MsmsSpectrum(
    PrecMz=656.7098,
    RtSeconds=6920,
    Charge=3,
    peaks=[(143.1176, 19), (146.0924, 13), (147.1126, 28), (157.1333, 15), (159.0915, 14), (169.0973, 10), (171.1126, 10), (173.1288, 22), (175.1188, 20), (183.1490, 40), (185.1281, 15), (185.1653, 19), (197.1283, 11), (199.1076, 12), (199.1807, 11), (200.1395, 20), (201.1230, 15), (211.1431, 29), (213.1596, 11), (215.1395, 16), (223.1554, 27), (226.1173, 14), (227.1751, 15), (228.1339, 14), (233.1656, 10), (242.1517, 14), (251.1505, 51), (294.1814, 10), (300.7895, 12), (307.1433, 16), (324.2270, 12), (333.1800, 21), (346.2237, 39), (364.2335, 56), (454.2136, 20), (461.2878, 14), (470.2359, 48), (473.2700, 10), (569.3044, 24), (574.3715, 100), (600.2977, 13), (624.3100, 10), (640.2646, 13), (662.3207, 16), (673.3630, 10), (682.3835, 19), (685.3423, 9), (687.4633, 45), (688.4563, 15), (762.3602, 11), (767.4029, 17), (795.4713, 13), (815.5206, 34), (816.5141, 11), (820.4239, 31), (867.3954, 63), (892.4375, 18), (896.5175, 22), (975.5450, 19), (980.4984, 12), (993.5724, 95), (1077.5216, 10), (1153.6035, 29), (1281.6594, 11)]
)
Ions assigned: 147.1126 = y1, 171.1126 = internal PT-CO, 183.1490 = internal LP-CO, 185.1653 = internal IV-CO, 197.1283 = internal TL-H2O, 199.1076 = internal PT, 199.1807 = internal LL-CO, 211.1431 = internal LP, 213.1596 = internal IV, 215.1395 = internal TL, 223.1554 = a2, 227.1751 = internal LL, 242.1517 = internal IQ, 251.1505 = b2, 324.2270 = internal LLP, 333.1800 = y3, 346.2237 = b3-H2O, 364.2335 = b3, 461.2878 = b4, 470.2359 = y4, 569.3044 = y5, 574.3715 = b5, 682.3835 = y6, 795.4713 = y7, 815.5206 = b7, 896.5175 = y8, 975.5450 = b8, 993.5724 = y9, 1153.6035 = y10, 1281.6594 = y11
Possible peptides:
#1 HLLPLIQC(cam)PTLIVHGEK: confident, 99%
Formula: C90H150N24O23S
Mass error: +2.5 ppm
Cleavages seen: 14 of 16
Protein's organism: Rattus norvegicus
Observed mass: 1967.108 Da

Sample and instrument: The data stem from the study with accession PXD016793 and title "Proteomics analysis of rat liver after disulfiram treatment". Sample from Rattus norvegicus. Sample conditions: strain: Sprague-Dawley; material: liver; treatment: none (standard diet alone); dose: 0 mg/kg body weight; medium: standard diet; time: 12 weeks. Proteins were proteolysed with trypsin. The instrument in this experiment was Q Exactive; ions were fragmented by HCD.